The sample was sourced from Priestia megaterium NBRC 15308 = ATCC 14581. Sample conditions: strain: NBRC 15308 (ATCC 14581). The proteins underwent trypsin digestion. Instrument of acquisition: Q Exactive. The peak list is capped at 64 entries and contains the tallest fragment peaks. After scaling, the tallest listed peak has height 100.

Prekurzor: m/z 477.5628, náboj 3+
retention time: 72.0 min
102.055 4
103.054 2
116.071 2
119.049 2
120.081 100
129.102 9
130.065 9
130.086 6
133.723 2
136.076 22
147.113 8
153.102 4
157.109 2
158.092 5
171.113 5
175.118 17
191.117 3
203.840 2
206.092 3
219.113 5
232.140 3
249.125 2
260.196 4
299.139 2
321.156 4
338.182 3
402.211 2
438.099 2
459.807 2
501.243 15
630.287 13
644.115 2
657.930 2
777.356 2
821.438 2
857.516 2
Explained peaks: y1+ (175.118), y2+ (338.182), y3+ (501.243), y4+ (630.287), y5+ (777.356), y1-H2O+ (157.109), y1-NH3+ (158.092), y2-NH3+ (321.156), b4-H2O+ (402.211), imm E (102.055), imm F (120.081), imm Y (136.076)
Peptide candidates: {"KGFSSFFEYYR": 0.99}
Modified residues: none; Elemental formula: C70H91N15O18; Calculated monoisotopic mass: 1429.6667 Da; Precursor mass error: -0.1 ppm; Matched intensity: 70%; Cleavages seen: 5 of 10; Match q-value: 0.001; Order taken from the database: K1-F6